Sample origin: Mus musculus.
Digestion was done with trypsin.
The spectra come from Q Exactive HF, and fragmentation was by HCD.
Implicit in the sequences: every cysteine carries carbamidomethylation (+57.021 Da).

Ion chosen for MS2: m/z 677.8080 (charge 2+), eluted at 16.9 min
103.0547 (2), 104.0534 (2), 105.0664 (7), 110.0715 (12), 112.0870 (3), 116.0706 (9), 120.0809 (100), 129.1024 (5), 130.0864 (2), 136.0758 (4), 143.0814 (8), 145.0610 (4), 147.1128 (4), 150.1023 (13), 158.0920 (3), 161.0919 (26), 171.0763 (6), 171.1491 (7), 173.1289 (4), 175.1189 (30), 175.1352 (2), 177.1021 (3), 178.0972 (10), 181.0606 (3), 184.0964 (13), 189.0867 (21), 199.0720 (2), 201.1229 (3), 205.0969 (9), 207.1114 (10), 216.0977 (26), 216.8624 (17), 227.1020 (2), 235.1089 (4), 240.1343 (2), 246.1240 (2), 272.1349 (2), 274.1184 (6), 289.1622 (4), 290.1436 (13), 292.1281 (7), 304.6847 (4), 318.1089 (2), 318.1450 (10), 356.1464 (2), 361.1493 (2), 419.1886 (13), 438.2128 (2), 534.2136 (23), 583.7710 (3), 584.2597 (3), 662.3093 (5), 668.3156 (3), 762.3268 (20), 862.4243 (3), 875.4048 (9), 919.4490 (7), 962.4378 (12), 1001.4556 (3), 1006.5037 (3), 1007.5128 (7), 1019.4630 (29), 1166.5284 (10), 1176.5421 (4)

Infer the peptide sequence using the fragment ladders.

The precursor at m/z 677.8080, charge 2+, has a neutral mass of 1353.601 Da.

y series, read from the C-terminus, starting from water plus a proton (19.018):
y1 175.1189: +156.1011 = R
y2 290.1436: +115.0247 = D
y3 419.1886: +129.0450 = E
y4 534.2136: +115.0250 = D
y 762.3268: +228.1132 = a gap that fits D + L/I, or E + V, or M + P (order open)
y 875.4048: +113.0780 = L/I
y 962.4378: +87.0330 = S
y 1019.4630: +57.0252 = G
y 1166.5284: +147.0654 = F
Going from the last y ion to the whole peptide (MH+): 188.08 = a gap that fits G + M, or S + T (order open)

Together the steps give <gap 188.08>FGSL<gap 228.1132>DEDR, with each open stretch written as its mass. I and L are not distinguished.

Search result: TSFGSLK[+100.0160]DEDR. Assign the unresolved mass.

TS accounts for the 188.08 gap (calc. 188.080).
K[+100.0160] accounts for the 228.1132 gap (calc. 228.111).
Whole peptide: calculated 1353.605 Da, measured 1353.601.

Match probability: 99%
Peak labels: 112.0870: immonium R-NH3 | 120.0809: immonium F | 145.0610: internal-GS | 158.0920: y1-NH3+ | 161.0919: a2+ | 171.0763: b2-H2O+ | 173.1289: internal-SL-CO | 175.1189: y1+ | 177.1021: internal-FG-CO | 189.0867: b2+ | 201.1229: internal-SL | 205.0969: internal-FG | 207.1114: internal-SF-CO | 235.1089: internal-SF | 272.1349: y2-H2O+ | 274.1184: internal-SFG-H2O | 290.1436: y2+ | 292.1281: internal-SFG | 318.1450: b3-H2O+ | 419.1886: y3+ | 438.2128: y6++ | 534.2136: y4+ | 583.7710: y9++ | 762.3268: y5+ | 875.4048: y6+ | 962.4378: y7+ | 1001.4556: y8-H2O+ | 1019.4630: y8+ | 1166.5284: y9+